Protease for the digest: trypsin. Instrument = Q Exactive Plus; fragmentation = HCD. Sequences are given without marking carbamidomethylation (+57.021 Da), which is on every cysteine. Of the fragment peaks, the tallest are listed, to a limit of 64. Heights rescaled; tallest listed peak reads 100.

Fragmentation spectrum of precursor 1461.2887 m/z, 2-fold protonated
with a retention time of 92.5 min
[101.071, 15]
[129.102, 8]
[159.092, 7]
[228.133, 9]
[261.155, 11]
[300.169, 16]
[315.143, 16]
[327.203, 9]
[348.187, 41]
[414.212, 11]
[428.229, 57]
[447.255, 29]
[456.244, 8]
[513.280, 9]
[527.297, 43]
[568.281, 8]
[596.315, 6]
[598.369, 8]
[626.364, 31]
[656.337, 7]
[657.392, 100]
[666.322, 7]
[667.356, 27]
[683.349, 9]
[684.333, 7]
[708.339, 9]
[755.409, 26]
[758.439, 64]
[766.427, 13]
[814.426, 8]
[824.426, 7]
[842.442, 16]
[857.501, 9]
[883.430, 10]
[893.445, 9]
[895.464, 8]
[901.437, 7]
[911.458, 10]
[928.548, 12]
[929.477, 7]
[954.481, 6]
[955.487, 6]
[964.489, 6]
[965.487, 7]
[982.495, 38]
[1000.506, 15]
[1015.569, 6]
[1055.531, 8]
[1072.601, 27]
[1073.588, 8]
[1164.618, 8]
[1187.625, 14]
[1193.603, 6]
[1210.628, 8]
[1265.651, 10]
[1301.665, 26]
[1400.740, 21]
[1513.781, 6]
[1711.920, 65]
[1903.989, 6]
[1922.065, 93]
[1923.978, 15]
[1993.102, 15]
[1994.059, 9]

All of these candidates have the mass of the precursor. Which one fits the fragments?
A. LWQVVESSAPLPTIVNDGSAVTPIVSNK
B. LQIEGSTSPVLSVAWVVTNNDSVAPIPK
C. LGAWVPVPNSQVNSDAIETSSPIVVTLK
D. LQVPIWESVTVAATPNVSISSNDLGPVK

Candidate A.

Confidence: very high
Identified fragments: {"101.071": "Q immonium", "129.102": "y1-H2O", "159.092": "W immonium", "228.133": "QV internal", "261.155": "y2", "300.169": "b2", "315.143": "WQ internal", "327.203": "QVV internal", "348.187": "y3", "414.212": "WQV internal", "428.229": "b3", "447.255": "y4", "456.244": "QVVE internal", "513.280": "WQVV internal", "527.297": "b4", "598.369": "a5", "626.364": "b5", "657.392": "y6", "755.409": "b6", "758.439": "y7", "824.426": "b7-H2O", "842.442": "b7", "857.501": "y8", "911.458": "b8-H2O", "928.548": "y9", "929.477": "b8", "982.495": "b9-H2O", "1000.506": "b9", "1015.569": "y10", "1072.601": "y11", "1187.625": "y12", "1193.603": "b11-NH3", "1210.628": "b11", "1301.665": "y13", "1400.740": "y14", "1711.920": "y17", "1922.065": "y19", "1993.102": "y20"}